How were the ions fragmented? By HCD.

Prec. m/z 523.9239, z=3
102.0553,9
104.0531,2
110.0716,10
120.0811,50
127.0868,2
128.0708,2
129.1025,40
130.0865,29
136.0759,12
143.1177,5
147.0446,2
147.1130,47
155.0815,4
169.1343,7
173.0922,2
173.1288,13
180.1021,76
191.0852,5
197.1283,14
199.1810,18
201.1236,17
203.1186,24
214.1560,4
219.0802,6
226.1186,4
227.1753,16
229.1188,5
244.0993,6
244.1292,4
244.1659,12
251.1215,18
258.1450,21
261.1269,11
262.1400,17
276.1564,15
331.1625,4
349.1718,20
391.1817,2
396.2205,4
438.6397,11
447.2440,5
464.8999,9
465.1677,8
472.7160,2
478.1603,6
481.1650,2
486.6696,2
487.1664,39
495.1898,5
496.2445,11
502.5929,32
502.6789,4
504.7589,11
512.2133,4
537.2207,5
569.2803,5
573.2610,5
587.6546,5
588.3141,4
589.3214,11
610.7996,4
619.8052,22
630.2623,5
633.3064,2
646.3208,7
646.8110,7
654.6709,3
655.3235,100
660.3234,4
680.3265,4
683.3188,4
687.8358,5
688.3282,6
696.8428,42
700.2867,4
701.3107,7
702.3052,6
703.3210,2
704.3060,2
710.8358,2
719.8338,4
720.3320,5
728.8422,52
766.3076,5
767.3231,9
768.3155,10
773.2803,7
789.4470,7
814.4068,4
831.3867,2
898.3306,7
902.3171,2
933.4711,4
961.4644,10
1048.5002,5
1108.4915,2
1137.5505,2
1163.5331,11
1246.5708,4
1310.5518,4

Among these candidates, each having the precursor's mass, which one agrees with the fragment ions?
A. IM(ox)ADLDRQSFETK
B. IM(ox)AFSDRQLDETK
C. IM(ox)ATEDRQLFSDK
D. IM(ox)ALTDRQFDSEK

(C)
Matched b and y fragment ions: 6 for A, 5 for B, 12 for C and 6 for D.

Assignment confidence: 99%
Peaks accounted for: y11++ at 655.32, y12++ at 728.84, imm F at 120.08, y1 at 147.11, y12-CH4SO++ at 696.84, y1-H2O at 129.10, precursor-CH4SO+++ at 502.59, y1-NH3 at 130.09, y10++ at 619.81, y3 at 349.17, y2 at 262.14, b2-CH4SO at 197.13, y8++ at 504.76, y4 at 496.24, b2 at 261.13, imm E at 102.06, y11-H2O++ at 646.32, y11-NH3++ at 646.81, y9++ at 569.28, y7++ at 447.24, y12-NH3++ at 720.33, y12-H2O++ at 719.83, y10-H2O++ at 610.80, y3-H2O at 331.16, y2-H2O at 244.13, b12-H2O++ at 703.32, y9 at 1137.55, imm M at 104.05, b8-NH3++ at 472.72